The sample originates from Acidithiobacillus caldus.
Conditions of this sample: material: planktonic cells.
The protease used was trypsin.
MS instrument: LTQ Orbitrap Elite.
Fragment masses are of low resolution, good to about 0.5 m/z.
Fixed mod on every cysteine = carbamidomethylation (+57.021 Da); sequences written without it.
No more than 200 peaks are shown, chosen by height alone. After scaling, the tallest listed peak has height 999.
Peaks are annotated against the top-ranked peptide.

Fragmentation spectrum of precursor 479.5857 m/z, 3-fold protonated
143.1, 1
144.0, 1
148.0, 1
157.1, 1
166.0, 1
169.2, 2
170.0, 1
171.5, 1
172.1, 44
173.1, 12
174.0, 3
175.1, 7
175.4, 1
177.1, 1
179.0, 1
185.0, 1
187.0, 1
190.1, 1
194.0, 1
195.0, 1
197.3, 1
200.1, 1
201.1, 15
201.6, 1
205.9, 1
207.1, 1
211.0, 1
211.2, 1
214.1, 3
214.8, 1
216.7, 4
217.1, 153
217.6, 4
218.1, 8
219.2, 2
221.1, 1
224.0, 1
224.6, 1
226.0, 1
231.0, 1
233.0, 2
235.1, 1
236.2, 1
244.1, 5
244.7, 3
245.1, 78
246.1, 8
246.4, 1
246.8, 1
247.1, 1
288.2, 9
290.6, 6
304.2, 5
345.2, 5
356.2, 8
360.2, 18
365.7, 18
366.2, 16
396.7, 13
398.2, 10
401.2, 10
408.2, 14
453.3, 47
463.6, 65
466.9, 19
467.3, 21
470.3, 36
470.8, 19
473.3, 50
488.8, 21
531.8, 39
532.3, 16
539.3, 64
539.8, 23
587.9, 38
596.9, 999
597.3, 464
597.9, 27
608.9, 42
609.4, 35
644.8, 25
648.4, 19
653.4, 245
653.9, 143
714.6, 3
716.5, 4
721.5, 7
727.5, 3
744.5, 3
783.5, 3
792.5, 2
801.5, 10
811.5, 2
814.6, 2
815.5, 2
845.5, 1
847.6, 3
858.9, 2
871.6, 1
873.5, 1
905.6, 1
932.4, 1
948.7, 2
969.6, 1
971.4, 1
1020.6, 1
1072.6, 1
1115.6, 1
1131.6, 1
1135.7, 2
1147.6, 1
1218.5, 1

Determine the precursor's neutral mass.
It is 1435.735 Da, since (m/z − 1.00728) × 3 gives that value.

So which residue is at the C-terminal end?
R, arginine.

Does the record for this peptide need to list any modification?
None to report.

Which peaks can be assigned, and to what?
a2 (217.1) | b2 (245.1) | y8++ (453.3) | y9++ (488.8) | y10++ (539.3) | y11-H2O++ (587.9) | y11++ (596.9) | y12++ (653.4)

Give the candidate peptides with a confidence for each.
1. MIDTALAMMGVKR: near certain

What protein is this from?
Type I glyceraldehyde-3-phosphate dehydrogenase (BAE27_14765, A0A1E7YJ75), residues 326 to 338.

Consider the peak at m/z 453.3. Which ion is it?
That peak, m/z 453.3, is y8++: the last 8 residues (LAMMGVKR), charge 2+.

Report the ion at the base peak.
The ion observed at m/z 596.9 is y11++. It represents the last 11 residues (DTALAMMGVKR), charge 2+.